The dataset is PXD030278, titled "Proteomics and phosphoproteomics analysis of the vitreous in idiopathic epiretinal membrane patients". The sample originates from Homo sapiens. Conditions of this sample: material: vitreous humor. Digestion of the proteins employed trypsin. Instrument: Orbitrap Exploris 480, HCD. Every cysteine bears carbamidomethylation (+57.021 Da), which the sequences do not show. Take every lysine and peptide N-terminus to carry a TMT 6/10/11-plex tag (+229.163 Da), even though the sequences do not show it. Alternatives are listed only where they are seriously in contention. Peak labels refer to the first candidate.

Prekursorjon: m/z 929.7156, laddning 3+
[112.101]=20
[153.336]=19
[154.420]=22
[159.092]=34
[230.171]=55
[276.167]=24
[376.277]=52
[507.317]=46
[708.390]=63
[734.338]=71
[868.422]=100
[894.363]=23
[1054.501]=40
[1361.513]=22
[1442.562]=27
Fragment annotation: 376.277 is y1 +K; 507.317 is y2 +M; 708.390 is y4 +SN; 868.422 is y5 +C; 1054.501 is y6 +W; 734.338 is b5; 894.363 is b6 +C; 1442.562 is b12; 159.092 is imm(W); 230.171 is tag ion
Proposed peptide: TACGDCTSGSSECMWCSNMK (prob. 0.90)
PTMs: only the fixed ones | Calculated mass: 2786.1302 Da | Mass error: -1.9 ppm | Share of listed intensity explained: 83% | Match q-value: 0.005 | Protein's organism: Homo sapiens | Precursor neutral mass: 2786.125 Da | Residues whose order the peaks leave open: T1-D5, T7-E12, C13-M14, S17-N18